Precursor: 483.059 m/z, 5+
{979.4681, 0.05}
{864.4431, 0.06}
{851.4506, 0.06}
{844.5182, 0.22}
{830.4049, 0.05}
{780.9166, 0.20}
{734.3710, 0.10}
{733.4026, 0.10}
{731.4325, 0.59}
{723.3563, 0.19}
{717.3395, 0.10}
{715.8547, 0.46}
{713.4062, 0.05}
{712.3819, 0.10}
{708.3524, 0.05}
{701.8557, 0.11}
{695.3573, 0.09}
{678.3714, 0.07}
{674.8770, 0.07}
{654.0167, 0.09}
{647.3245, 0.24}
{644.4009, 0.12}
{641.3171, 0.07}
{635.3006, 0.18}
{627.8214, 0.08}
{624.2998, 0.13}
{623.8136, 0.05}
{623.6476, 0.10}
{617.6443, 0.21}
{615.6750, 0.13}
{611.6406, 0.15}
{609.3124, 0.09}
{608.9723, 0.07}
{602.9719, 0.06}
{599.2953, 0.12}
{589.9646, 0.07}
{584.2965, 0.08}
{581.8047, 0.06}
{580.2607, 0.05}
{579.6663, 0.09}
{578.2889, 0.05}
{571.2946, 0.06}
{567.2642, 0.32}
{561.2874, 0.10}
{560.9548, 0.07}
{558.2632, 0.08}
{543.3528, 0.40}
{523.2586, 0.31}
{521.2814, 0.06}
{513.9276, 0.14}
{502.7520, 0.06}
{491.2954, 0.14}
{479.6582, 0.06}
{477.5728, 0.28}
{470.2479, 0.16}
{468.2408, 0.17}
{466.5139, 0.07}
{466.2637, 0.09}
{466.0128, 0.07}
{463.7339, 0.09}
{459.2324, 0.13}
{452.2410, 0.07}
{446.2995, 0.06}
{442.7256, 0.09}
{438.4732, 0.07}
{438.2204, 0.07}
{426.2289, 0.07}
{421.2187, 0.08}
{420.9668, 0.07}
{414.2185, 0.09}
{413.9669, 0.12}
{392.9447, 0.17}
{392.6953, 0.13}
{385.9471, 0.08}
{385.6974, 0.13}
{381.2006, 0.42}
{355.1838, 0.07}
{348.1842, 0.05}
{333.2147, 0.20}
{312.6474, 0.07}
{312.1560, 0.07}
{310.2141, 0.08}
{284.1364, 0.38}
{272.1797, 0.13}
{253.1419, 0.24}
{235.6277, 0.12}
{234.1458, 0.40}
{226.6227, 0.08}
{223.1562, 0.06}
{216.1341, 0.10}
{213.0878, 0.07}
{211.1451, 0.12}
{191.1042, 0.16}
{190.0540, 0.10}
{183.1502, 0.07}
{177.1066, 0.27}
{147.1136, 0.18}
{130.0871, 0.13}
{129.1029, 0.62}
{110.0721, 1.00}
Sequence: RSHAN[Deamidated]GVKPDVMHHISTPLVSK
Confidence: high, 99%
PTMs: deamidation on N5 | Chemical formula: C104H171N33O31S | Share of listed intensity explained: 62% | Bond coverage: 18 of 21 | From protein: E3 ubiquitin-protein ligase pellino homolog 3 (PELI3, Q8N2H9) | Organism: Homo sapiens | Stretches of unproven order: R1-H3, P9-D10
Assignments: 110.0721 imm H | 129.1029 y1-H2O | 731.4325 y7 | 715.8547 b13++ | 381.2006 b3 | 234.1458 y2 | 543.3528 y5 | 284.1364 b5++ | 567.2642 b5 | 523.2586 b14+++ | 477.5728 b13+++ | 647.3245 b12++ | 844.5182 y8 | 780.9166 y14++ | 333.2147 y3 | 723.3563 b7 | 147.1136 y1 | 191.1042 b3++ | 491.2954 y9++ | 272.1797 y5++ | 130.0871 y1-NH3 | 615.6750 y17+++ | 644.4009 y6 | 211.1451 internal-PL | 623.6476 b17+++ | 561.2874 b15+++ iso1 | 216.1341 y2-H2O | 695.3573 a7 | 654.0167 y18+++ | 310.2141 internal-PLV | 226.6227 b4++ | 452.2410 b4 | 312.6474 b6++ | 589.9646 b16+++ | 560.9548 b15+++ | 183.1502 internal-PL-CO | 312.1560 internal-PDV | 213.0878 internal-PD | 674.8770 y12++ | 355.1838 b10+++ | 426.2289 b8++ | 446.2995 y4 | 581.8047 b11++ | 479.6582 p-NH3^5 | 851.4506 b8 | 580.2607 internal-PDVMH

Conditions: Origin (species): Homo sapiens. The peptides result from digestion with trypsin. Acquired with HCD fragmentation.